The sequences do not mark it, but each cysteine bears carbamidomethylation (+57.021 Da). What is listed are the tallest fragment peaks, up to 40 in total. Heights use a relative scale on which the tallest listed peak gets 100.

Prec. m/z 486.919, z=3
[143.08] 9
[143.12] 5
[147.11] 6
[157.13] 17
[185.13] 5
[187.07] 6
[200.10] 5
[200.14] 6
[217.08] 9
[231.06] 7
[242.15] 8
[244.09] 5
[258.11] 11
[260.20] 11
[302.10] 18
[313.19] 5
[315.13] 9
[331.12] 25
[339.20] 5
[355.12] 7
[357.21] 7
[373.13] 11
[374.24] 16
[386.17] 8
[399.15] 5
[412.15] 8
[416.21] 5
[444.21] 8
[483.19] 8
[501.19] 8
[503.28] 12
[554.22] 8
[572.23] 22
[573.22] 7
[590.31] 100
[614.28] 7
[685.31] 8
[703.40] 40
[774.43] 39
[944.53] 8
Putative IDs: {"AADDAAGLAISENLK": 0.99}
PTMs: none
Calculated monoisotopic mass: 1457.7362 Da
Share of listed intensity explained: 86%
Measured neutral mass: 1457.735 Da
Order not fixed by the main ion series: none
Peak annotations: b2 at 143.08, y1 at 147.11, internal LA-CO at 157.13, internal LA at 185.13, internal AD at 187.07, internal AAG at 200.10, internal SE at 217.08, internal DD at 231.06, internal AGL at 242.15, internal EN at 244.09, b3 at 258.11, y2 at 260.20, internal ADD at 302.10, internal AAGL at 313.19, internal DAAG at 315.13, internal SEN at 331.12, b4-H2O at 355.12, y3-NH3 at 357.21, b4 at 373.13, y3 at 374.24, internal ISEN at 444.21, y4 at 503.28, b7-H2O at 554.22, b7 at 572.23, y5 at 590.31, b8 at 685.31, y6 at 703.40, y7 at 774.43, y9 at 944.53

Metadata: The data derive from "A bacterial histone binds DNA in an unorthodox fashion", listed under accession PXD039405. Experimental condition: organism: Bdellovibrio bacteriovorus; material: cells; extract: whole cell extract; method: Q Exactive, HCD, 120 min gradient. The digest was prepared with trypsin. Method used for fragmentation: HCD.